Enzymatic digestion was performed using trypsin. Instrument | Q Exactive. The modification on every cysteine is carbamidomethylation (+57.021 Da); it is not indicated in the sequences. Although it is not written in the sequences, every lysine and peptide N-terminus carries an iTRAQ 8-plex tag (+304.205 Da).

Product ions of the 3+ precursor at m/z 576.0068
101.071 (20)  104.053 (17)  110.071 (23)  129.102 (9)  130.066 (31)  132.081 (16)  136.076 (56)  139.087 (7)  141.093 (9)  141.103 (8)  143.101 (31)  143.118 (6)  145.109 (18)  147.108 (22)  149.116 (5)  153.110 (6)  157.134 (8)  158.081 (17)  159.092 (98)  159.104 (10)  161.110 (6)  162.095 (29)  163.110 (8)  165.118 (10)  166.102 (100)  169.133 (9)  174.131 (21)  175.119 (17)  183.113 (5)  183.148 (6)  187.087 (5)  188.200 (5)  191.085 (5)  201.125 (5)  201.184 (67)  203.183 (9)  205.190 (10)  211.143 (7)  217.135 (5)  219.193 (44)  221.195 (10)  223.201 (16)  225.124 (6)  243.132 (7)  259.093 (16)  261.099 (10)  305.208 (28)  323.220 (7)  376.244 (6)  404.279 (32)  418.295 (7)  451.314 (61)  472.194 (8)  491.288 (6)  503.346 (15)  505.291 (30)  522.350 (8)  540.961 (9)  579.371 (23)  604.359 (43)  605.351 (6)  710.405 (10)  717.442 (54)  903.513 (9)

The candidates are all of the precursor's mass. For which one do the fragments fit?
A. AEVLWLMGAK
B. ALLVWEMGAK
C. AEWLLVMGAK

Select A (AEVLWLMGAK). The matched b and y ions number 9 for A, 5 for B and 6 for C.

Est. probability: 99%
Peak identities: 159.092: Imm-W, 451.314: y1, 717.442: b4, 604.359: b3, 505.291: b2, 305.208: tag ion, 579.371: y3, 104.053: Imm-M, 710.405: y4, 903.513: b5, 522.350: y2, 376.244: b1